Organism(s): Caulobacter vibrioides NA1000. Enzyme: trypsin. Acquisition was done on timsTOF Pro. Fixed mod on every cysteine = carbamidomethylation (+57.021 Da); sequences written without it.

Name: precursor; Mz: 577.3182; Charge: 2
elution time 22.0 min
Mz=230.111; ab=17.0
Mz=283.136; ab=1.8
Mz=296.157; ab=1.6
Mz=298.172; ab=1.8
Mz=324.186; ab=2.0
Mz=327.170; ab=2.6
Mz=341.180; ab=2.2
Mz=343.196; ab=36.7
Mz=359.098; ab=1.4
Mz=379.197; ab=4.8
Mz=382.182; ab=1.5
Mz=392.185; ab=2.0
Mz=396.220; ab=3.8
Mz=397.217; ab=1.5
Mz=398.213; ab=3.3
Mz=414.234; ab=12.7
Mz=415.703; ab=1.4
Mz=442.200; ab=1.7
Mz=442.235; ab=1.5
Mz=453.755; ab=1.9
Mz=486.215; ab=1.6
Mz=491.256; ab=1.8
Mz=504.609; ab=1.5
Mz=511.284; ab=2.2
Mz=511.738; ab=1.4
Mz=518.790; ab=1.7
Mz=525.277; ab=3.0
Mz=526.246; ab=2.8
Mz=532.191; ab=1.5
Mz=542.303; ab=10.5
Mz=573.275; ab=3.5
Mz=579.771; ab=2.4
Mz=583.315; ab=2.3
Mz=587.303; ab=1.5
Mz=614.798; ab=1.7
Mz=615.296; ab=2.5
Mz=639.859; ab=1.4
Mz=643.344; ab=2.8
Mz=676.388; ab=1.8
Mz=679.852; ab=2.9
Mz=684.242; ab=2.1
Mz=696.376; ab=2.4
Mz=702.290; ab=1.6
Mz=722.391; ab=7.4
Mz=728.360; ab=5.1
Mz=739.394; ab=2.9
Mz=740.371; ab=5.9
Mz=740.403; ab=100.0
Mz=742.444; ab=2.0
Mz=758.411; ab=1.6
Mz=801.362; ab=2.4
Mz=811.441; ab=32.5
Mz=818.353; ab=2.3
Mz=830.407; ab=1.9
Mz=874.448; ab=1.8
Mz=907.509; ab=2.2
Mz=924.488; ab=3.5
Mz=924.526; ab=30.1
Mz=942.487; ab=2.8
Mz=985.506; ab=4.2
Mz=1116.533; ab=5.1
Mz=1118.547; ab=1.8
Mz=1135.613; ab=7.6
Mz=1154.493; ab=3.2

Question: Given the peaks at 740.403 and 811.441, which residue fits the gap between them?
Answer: Spacing 71.038 -> alanine (A), residue mass 71.037.

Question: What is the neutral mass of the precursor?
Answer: Neutral mass: 1152.622 Da; formula: (m/z − 1.00728) × 2.

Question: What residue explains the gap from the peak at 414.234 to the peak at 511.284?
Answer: The interval measures 97.050 and matches proline (P), residue mass 97.053.

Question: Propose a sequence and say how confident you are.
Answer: TQLAPTPVGNR, 99%

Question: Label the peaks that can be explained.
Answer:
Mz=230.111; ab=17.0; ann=b2
Mz=283.136; ab=1.8; ann=?
Mz=296.157; ab=1.6; ann=internal PTP
Mz=298.172; ab=1.8; ann=?
Mz=324.186; ab=2.0; ann=?
Mz=327.170; ab=2.6; ann=?
Mz=341.180; ab=2.2; ann=?
Mz=343.196; ab=36.7; ann=b3
Mz=359.098; ab=1.4; ann=?
Mz=379.197; ab=4.8; ann=?
Mz=382.182; ab=1.5; ann=?
Mz=392.185; ab=2.0; ann=?
Mz=396.220; ab=3.8; ann=b4-H2O
Mz=397.217; ab=1.5; ann=y8-H2O++
Mz=398.213; ab=3.3; ann=?
Mz=414.234; ab=12.7; ann=b4
Mz=415.703; ab=1.4; ann=?
Mz=442.200; ab=1.7; ann=?
Mz=442.235; ab=1.5; ann=?
Mz=453.755; ab=1.9; ann=y9-H2O++
Mz=486.215; ab=1.6; ann=?
Mz=491.256; ab=1.8; ann=?
Mz=504.609; ab=1.5; ann=?
Mz=511.284; ab=2.2; ann=b5
Mz=511.738; ab=1.4; ann=?
Mz=518.790; ab=1.7; ann=?
Mz=525.277; ab=3.0; ann=y5-NH3
Mz=526.246; ab=2.8; ann=?
Mz=532.191; ab=1.5; ann=?
Mz=542.303; ab=10.5; ann=y5
Mz=573.275; ab=3.5; ann=?
Mz=579.771; ab=2.4; ann=?
Mz=583.315; ab=2.3; ann=?
Mz=587.303; ab=1.5; ann=?
Mz=614.798; ab=1.7; ann=?
Mz=615.296; ab=2.5; ann=?
Mz=639.859; ab=1.4; ann=?
Mz=643.344; ab=2.8; ann=y6
Mz=676.388; ab=1.8; ann=?
Mz=679.852; ab=2.9; ann=?
Mz=684.242; ab=2.1; ann=?
Mz=696.376; ab=2.4; ann=?
Mz=702.290; ab=1.6; ann=?
Mz=722.391; ab=7.4; ann=y7-H2O
Mz=728.360; ab=5.1; ann=?
Mz=739.394; ab=2.9; ann=?
Mz=740.371; ab=5.9; ann=?
Mz=740.403; ab=100.0; ann=y7
Mz=742.444; ab=2.0; ann=?
Mz=758.411; ab=1.6; ann=?
Mz=801.362; ab=2.4; ann=?
Mz=811.441; ab=32.5; ann=y8
Mz=818.353; ab=2.3; ann=?
Mz=830.407; ab=1.9; ann=?
Mz=874.448; ab=1.8; ann=?
Mz=907.509; ab=2.2; ann=y9-NH3
Mz=924.488; ab=3.5; ann=?
Mz=924.526; ab=30.1; ann=y9
Mz=942.487; ab=2.8; ann=?
Mz=985.506; ab=4.2; ann=?
Mz=1116.533; ab=5.1; ann=?
Mz=1118.547; ab=1.8; ann=?
Mz=1135.613; ab=7.6; ann=?
Mz=1154.493; ab=3.2; ann=?